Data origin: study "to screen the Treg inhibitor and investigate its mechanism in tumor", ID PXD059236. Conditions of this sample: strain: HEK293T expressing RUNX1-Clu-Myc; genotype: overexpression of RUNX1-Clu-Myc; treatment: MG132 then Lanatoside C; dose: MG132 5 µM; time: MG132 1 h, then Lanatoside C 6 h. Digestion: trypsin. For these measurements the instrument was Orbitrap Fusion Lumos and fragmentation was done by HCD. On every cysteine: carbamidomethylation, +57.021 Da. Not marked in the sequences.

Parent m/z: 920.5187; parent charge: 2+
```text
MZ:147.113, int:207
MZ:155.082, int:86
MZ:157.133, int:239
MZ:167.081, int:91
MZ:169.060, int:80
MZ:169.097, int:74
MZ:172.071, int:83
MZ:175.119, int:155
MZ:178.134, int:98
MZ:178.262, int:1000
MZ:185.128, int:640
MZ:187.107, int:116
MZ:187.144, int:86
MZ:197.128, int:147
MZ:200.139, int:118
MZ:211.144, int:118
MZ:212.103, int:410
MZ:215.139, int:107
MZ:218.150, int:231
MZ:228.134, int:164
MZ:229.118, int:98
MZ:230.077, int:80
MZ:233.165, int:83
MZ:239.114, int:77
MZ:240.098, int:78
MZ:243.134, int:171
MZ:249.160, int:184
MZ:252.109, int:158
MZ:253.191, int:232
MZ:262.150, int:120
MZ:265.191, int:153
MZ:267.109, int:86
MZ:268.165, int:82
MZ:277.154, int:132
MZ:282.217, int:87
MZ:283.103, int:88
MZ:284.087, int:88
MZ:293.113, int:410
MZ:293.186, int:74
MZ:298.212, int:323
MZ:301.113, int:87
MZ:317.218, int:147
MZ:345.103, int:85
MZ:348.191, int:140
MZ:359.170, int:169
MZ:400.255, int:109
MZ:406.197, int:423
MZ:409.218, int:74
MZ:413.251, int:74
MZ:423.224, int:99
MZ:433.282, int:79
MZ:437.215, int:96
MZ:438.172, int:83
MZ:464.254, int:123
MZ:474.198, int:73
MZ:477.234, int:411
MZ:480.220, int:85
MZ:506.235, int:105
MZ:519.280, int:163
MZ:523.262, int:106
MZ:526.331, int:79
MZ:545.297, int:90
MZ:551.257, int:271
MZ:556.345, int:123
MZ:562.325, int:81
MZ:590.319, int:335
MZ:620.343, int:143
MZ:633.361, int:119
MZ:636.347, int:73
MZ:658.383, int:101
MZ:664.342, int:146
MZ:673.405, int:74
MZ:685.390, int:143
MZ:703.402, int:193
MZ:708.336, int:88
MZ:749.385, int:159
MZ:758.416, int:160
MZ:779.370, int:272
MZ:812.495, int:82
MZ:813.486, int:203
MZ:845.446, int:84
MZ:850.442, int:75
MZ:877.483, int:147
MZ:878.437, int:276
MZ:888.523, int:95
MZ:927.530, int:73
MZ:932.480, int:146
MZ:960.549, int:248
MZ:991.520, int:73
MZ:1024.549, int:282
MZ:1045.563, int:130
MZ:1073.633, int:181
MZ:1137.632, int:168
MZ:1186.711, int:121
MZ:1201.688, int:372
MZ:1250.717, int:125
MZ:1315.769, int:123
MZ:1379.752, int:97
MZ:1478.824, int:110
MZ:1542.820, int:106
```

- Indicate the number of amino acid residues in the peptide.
  The peptide has 16 residues.

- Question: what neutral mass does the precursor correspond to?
  From (m/z − 1.00728) × 2 we get 1839.023 Da.

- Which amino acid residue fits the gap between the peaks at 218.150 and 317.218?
  The gap amounts to 99.068; the matching residue is valine (V) at residue mass 99.068.

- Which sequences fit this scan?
  IAIYELLFKEGVM[Oxidation]VAK
Confidence: confident, 99%

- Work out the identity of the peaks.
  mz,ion
147.113,y(1)
218.150,y(2)
317.218,y(3)
464.254,y(4)
620.343,y(6)
749.385,y(7)
877.483,y(8)
1024.549,y(9)
1137.632,y(10)
1250.717,y(11)
1379.752,y(12)
1542.820,y(13)
185.128,b(2)
298.212,b(3)
590.319,b(5)
703.402,b(6)
200.139,y(2)-H2O
400.255,y(4)-CH4SO
556.345,y(6)-CH4SO
813.486,y(8)-CH4SO
960.549,y(9)-CH4SO
1186.711,y(11)-CH4SO
1315.769,y(12)-CH4SO
1478.824,y(13)-CH4SO
685.390,b(6)-H2O
1073.633,b(9)-H2O
157.133,a(2)
562.325,a(5)
888.523,precursor-CH4SO^2
348.191,internal AIY
406.197,internal IYE
477.234,internal AIYE
519.280,internal IYEL

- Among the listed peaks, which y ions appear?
  y1, y2, y3, y4, y6, y7, y8, y9, y10, y11, y12 and y13.

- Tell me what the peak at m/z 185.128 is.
  m/z 185.128 is assigned as b(2), that is, the first 2 residues (IA), charge 1+.